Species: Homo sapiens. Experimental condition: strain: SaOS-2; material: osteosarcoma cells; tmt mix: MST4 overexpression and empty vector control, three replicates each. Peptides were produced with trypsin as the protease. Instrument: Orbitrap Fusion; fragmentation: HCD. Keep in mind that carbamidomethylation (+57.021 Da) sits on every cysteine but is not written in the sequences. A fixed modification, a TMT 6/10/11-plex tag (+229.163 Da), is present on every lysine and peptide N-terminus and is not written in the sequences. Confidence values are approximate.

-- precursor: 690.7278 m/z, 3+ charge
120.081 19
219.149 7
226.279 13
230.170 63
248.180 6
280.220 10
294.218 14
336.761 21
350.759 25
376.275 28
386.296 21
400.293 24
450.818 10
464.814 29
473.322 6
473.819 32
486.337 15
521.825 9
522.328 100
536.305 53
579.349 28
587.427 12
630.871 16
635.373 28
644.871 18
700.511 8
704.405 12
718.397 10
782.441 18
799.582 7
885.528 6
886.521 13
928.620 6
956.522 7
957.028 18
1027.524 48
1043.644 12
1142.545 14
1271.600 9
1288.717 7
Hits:
* KLVEN[+0.9840]GGMFVCK, 0.99
Modified residues: deamidation on N5; Precursor mass error: -0.3 ppm; Bond coverage: 10 of 11; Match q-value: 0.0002; Species: Homo sapiens; Neutral mass: 2069.162 Da; Residues the ladder does not order: none
Marked peaks:
ion	m/z
imm(F)	120.081
cleaved tag	230.170
b1^2+	294.218
b2^2+	350.759
y1	376.275
b3^2+	400.293
b4^2+	464.814
b5^2+	522.328
y2	536.305
b7^2+	579.349
b1	587.427
y3	635.373
b8^2+	644.871
b2	700.511
b9^2+	718.397
y4	782.441
b3	799.582
b4	928.620
y7	1027.524
b5	1043.644
y8	1142.545
y9	1271.600